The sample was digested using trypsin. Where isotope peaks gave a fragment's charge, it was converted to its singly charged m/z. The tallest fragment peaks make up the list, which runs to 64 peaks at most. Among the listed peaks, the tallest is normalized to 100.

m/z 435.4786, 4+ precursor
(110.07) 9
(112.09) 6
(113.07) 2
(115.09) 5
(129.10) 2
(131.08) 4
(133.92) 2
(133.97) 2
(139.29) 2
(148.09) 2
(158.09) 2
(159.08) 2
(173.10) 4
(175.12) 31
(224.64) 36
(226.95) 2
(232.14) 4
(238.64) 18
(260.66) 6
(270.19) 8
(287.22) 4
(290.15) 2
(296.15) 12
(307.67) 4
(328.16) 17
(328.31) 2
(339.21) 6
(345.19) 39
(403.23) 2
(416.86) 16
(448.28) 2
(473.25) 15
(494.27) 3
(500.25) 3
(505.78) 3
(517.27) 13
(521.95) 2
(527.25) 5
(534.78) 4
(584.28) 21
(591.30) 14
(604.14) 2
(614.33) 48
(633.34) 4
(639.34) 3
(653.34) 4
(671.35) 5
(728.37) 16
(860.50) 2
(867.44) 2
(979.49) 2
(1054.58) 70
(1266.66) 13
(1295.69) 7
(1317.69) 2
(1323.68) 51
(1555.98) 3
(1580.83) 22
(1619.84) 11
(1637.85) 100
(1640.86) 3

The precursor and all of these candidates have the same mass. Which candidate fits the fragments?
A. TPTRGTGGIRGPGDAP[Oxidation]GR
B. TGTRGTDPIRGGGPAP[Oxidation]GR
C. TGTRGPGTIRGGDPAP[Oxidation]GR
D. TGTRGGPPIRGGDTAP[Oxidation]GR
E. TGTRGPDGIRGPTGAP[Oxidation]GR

Selected: E, TGTRGPDGIRGPTGAP[Oxidation]GR. Match counts for b and y ions: 12 for A, 10 for B, 12 for C, 11 for D and 14 for E.

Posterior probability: 90%
Identified fragments: [(112.09, "imm(R-NH3)"), (131.08, "a2"), (158.09, "y1-NH3"), (159.08, "b2"), (173.10, "y3++"), (175.12, "y1"), (232.14, "y2"), (270.19, "int. IR"), (328.16, "y3-NH3"), (345.19, "y3"), (473.25, "b5"), (534.78, "b11++"), (653.34, "y7-H2O"), (671.35, "y7"), (728.37, "y8"), (867.44, "y9-NH3"), (1054.58, "y11"), (1266.66, "b13"), (1295.69, "a14"), (1323.68, "b14"), (1580.83, "y16"), (1619.84, "y17-H2O"), (1637.85, "y17")]